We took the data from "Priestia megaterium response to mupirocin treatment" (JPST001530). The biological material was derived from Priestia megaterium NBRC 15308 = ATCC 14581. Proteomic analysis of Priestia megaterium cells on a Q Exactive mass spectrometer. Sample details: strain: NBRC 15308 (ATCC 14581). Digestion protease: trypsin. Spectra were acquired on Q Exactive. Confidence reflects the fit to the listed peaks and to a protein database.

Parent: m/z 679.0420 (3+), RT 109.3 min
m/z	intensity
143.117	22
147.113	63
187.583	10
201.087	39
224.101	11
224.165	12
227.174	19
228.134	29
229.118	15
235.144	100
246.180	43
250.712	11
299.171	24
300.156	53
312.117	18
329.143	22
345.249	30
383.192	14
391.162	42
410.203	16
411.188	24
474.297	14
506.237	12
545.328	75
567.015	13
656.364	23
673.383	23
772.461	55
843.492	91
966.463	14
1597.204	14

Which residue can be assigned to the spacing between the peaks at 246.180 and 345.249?
Here the gap is 99.069, a match for valine (V) with its residue mass of 99.068.

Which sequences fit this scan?
YVNEFLAELLAVQAEVVK, 0.99

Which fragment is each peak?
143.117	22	?
147.113	63	y1
187.583	10	?
201.087	39	int(AE)
224.101	11	?
224.165	12	?
227.174	19	int(LL)
228.134	29	int(VQ)
229.118	15	int(EV)
235.144	100	a2
246.180	43	y2
250.712	11	?
299.171	24	int(AVQ)
300.156	53	int(AEV)
312.117	18	?
329.143	22	int(QAE)
345.249	30	y3
383.192	14	?
391.162	42	int(NEF)
410.203	16	?
411.188	24	?
474.297	14	y4
506.237	12	?
545.328	75	y5
567.015	13	?
656.364	23	y6-NH3
673.383	23	y6
772.461	55	y7
843.492	91	y8
966.463	14	b8
1597.204	14	?

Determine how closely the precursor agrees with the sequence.
Theoretical m/z 679.0419; mass error +0.2 ppm.

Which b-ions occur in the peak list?
b8.

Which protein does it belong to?
ABC transporter family protein (BG04_927, A0A0B6AJN4), residues 254 to 271.